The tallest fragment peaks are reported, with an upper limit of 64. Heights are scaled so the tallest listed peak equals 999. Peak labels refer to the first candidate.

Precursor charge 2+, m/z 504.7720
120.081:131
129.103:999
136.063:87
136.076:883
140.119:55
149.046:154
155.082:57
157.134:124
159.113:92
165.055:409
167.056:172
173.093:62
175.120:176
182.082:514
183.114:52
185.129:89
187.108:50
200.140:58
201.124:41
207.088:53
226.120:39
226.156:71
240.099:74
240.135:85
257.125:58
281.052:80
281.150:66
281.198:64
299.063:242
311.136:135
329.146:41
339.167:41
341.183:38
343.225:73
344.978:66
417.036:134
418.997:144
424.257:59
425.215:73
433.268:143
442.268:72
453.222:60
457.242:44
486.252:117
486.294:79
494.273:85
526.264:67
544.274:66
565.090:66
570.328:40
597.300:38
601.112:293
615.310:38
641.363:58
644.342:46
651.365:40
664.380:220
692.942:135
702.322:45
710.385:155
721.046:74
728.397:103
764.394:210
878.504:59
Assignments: 182.08 is y1 | 281.15 is y2 | 185.13 is b2 | 442.27 is b4 | 570.33 is b5 | 641.36 is b6 | 728.40 is b7 | 424.26 is b4-H2O | 710.39 is b7-H2O | 157.13 is a2 | 311.14 is internal EQA-H2O | 329.15 is internal EQA | 457.24 is internal AKEQ | 136.08 is Y immonium
Ranked matches:
#1 LAKEQASVY (very high, 99%)
PTMs: none; Formula: C45H73N11O15; Calculated mass: 1007.5288 Da; Explained intensity: 29%; Protein match: Endoribonuclease ZC3H12A (ZC3H12A, Q5D1E8); Location: 549-557; Organism: Homo sapiens; Measured neutral mass: 1007.529 Da

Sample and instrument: Organism(s): Homo sapiens. The sample: material: lung tumor tissue; clinical group: non-small cell lung carcinoma; extract: MHC class I immunoprecipitation (W6/32), eluted peptides. The spectra come from peptides that were not subjected to protease digestion. The instrument used was orbitrap.